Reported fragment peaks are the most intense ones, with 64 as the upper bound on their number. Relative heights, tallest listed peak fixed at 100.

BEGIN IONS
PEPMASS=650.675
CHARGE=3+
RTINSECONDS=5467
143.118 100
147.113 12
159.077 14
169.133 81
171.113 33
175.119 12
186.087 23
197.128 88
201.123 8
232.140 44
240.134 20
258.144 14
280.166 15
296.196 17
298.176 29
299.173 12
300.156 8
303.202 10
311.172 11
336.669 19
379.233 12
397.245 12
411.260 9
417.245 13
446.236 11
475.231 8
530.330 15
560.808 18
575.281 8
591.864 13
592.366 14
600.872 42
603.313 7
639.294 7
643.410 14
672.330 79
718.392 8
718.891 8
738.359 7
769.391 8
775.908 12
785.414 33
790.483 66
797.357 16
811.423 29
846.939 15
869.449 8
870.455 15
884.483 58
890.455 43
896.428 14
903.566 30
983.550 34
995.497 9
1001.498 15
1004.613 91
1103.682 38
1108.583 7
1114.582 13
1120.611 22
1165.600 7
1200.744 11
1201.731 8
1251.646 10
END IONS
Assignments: y1 +R 175.119 | y2 +G 232.140 | y4 +VD 446.236 | y5 +E 575.281 | y6 +P 672.330 | y6(2+) 336.669 | y7 +L 785.414 | y8 +V 884.483 | y9 +V 983.550 | y10 +H 1120.611 | y10(2+) 560.808 | y11 +M 1251.646 | y13(2+) +LA 718.392 | y14(2+) +D 775.908 | y15(2+) +A 811.423 | y16(2+) +A 846.939 | y17(2+) +S 890.455 | b2 +GL 171.113 | b3 +S 258.144 | b12 1165.600 | b3-18 240.134 | b4-18 311.172 | b10-18(2+) 475.231 | a2 143.118 | internal SA 159.077 | internal LS 201.123 | internal ADL 300.156 | y13(2+)+i 718.891
Best match: GLSAADLAMHVVLPEVDGR, near certain, 99%
Calculated monoisotopic mass: 1949.0040 Da
Share of listed intensity explained: 46%
Backbone bonds with an ion: 15 of 18
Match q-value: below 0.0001
From protein: Cobaltochelatase CobN subunit (Pden_2532, A1B525)
Precursor neutral mass: 1949.003 Da
Order taken from the database: G1-L2, L7-A8, V16-D17

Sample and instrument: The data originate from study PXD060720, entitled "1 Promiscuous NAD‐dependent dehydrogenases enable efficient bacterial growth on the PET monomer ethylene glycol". organism=Paracoccus denitrificans SD1. Enzymatic digestion was performed using trypsin. These are HCD spectra acquired on Orbitrap Exploris 480.